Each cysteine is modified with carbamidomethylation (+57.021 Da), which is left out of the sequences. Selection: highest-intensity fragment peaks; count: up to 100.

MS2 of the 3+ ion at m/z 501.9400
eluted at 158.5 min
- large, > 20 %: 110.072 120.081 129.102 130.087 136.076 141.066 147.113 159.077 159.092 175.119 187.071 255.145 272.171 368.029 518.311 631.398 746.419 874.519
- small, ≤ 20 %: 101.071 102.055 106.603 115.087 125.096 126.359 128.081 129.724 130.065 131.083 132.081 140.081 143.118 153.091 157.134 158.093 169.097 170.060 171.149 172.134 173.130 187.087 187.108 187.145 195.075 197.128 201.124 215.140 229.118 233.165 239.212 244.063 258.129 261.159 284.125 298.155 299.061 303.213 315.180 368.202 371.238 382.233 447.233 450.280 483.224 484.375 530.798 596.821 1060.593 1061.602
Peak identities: 175.119 -> y1, 272.171 -> y2, 371.238 -> y3, 518.311 -> y4, 631.398 -> y5, 746.419 -> y6, 874.519 -> y7, 1060.593 -> y8, 530.798 -> y8^2, 187.071 -> b2, 158.093 -> y1-NH3, 255.145 -> y2-NH3, 159.077 -> a2, 169.097 -> internal VS-H2O, 187.108 -> internal VS, 197.128 -> internal VP, 201.124 -> internal DL-CO, 229.118 -> internal DL, 233.165 -> internal LF-CO, 261.159 -> internal LF, 315.180 -> internal WK, 120.081 -> immonium F, 159.092 -> immonium W, 1061.602 -> y8+i
Suggested sequence: ADVSAWKDLFVPR
Match confidence: strong, 90%
PTMs: none
Formula: C70H106N18O19
Calculated monoisotopic mass: 1502.7882 Da
Cleavages seen: 9 of 12
Protein: ATP-dependent RNA helicase DDX24 (DDX24, Q9GZR7)
Position in protein: 189-201
Taxon: Homo sapiens
Measured neutral mass: 1502.798 Da
Residues the ladder does not order: A1-D2, V3-A5

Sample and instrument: Source species: Homo sapiens. Recorded for this sample: strain: HUVEC (primary human umbilical vein endothelial cells); material: endothelial cells; treatment: interleukin 1-beta; extract: nuclear protein fraction; method: label-free DDA, Q Exactive. Proteins were proteolysed with trypsin. Precursor fragmentation: HCD.